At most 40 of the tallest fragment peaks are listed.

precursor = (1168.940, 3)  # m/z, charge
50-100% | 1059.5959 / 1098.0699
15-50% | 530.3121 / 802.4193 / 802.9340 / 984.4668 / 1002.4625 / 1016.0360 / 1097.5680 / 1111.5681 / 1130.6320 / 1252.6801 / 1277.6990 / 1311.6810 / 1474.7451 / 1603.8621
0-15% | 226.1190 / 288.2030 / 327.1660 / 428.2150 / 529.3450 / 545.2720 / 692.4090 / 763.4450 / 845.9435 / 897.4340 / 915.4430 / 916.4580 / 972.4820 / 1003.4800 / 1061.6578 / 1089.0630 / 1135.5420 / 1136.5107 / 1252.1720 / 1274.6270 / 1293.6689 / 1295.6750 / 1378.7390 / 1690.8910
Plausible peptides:
1) VTPTADTTGASPLVYPSGVSPQTFAPAQAYAGILR (90%)
Formula: C158H246N40O50
Calculated mass: 3503.7936 Da
Matched intensity: 78%
Cleavages seen: 14 of 34
Source protein: Uncharacterized protein (TGME49_230340, S8GB40)
Protein positions: 864-898
Organism: Toxoplasma gondii
Order taken from the database: V1-A10, P12-V14, P16-V19, P21-Q22, P26-Q28, A31-I33, L34-R35
Fragment ions: {"288.2030": "y2", "529.3450": "y5", "692.4090": "y6", "763.4450": "y7", "1059.5959": "y10", "1130.6320": "y11", "1277.6990": "y12", "1378.7390": "y13", "1603.8621": "y15", "1690.8910": "y16", "845.9435": "y16++", "1016.0360": "y20++", "1097.5680": "y21++", "1252.1720": "y24++", "1295.6750": "y25++", "915.4430": "b10", "1311.6810": "b14", "1474.7451": "b15", "1089.0630": "y21-NH3++", "897.4340": "b10-H2O", "984.4668": "b11-H2O", "1293.6689": "b14-H2O", "226.1190": "PQ internal", "327.1660": "PQT internal", "428.2150": "PSGVS internal", "545.2720": "PQTFA internal", "1098.0699": "y21++ 13C", "1252.6801": "y24++ 13C"}

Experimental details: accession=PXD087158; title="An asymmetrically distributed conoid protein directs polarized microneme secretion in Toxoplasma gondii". The material is from Toxoplasma gondii ME49. The digest was prepared with trypsin.